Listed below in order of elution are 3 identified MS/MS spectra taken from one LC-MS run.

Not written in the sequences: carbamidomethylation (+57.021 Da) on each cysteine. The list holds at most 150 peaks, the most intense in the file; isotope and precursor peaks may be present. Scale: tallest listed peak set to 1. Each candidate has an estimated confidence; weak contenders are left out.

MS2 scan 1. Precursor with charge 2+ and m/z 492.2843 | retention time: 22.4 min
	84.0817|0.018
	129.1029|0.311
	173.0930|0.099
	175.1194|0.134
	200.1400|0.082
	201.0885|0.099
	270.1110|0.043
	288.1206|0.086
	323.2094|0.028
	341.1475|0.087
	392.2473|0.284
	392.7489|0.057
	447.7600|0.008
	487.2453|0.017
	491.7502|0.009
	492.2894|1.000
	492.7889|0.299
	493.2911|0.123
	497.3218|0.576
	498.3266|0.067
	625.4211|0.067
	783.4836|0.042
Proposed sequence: AESAKPPKR, probability 99%
Chemical formula: C42H74N14O13; Explained intensity: 91%; Residues whose order the peaks leave open: A1-E2, P6-K8
Marked peaks:
ion	m/z
precursor 2+	492.2894
y4	497.3218
precursor 2+ isotope	492.7889
y7 2+	392.2473
y1	175.1194
precursor 2+ 2nd isotope	493.2911
b2	201.0885
a2	173.0930
b4-H2O	341.1475
b3	288.1206
internal AK	200.1400
y5	625.4211
y4 isotope	498.3266
y7 2+ isotope	392.7489
b3-H2O	270.1110
y7	783.4836
internal KPP	323.2094
K-NH3 immonium	84.0817
b5	487.2453
y8-H2O 2+	447.7600

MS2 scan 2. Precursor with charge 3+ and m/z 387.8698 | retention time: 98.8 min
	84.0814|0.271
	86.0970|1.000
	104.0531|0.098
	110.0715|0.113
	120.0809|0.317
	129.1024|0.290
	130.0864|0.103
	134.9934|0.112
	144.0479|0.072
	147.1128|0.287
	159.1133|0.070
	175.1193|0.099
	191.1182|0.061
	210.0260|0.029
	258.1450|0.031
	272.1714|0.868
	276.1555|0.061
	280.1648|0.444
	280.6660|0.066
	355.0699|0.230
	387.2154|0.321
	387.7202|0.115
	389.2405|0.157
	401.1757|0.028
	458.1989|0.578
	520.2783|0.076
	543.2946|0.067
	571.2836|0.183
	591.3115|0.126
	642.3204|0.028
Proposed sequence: REDGLAMLEK, probability 99%
Chemical formula: C48H84N14O17S; Explained intensity: 50%; Residues whose order the peaks leave open: R1-D3, M7-L8
Marked peaks:
ion	m/z
L/I immonium	86.0970
b4	458.1989
y1-H2O	129.1024
y1	147.1128
K-NH3 immonium	84.0814
b5	571.2836
y5	591.3115
y1-NH3	130.0864
M immonium	104.0531
y4	520.2783
y2	276.1555
y2-H2O	258.1450
b6	642.3204
b3	401.1757

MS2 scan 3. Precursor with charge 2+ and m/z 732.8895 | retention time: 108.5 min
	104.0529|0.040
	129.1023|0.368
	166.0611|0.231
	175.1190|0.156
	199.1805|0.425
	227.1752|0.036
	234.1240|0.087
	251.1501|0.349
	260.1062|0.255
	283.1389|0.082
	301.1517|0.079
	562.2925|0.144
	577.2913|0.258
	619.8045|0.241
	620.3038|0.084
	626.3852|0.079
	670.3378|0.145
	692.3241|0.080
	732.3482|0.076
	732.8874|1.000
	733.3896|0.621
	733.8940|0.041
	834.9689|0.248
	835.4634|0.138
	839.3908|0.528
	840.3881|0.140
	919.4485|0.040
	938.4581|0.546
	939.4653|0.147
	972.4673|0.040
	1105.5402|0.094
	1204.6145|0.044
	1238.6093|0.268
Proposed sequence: LIDGKVFDSSVER, probability 99%
Chemical formula: C64H105N17O22; Explained intensity: 69%; Residues whose order the peaks leave open: G4-K5, S9-E12
Marked peaks:
ion	m/z
precursor 2+	732.8874
precursor 2+ isotope	733.3896
y8	938.4581
y7	839.3908
a2	199.1805
y11	1238.6093
y5	577.2913
y11 2+	619.8045
y1	175.1190
y8 isotope	939.4653
y10 2+	562.2925
y7 isotope	840.3881
y11 2+ isotope	620.3038
y6	692.3241
internal DGK	301.1517
b6	626.3852
precursor 2+ 2nd isotope	733.8940
b2	227.1752

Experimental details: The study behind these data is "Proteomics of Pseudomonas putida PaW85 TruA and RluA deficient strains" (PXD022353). Material from Pseudomonas putida KT2440 was analysed. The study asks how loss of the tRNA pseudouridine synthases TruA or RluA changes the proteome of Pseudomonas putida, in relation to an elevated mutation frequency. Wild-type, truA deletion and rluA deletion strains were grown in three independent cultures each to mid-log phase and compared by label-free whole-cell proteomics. Enzyme: trypsin. MS/MS acquired on LTQ Orbitrap XL.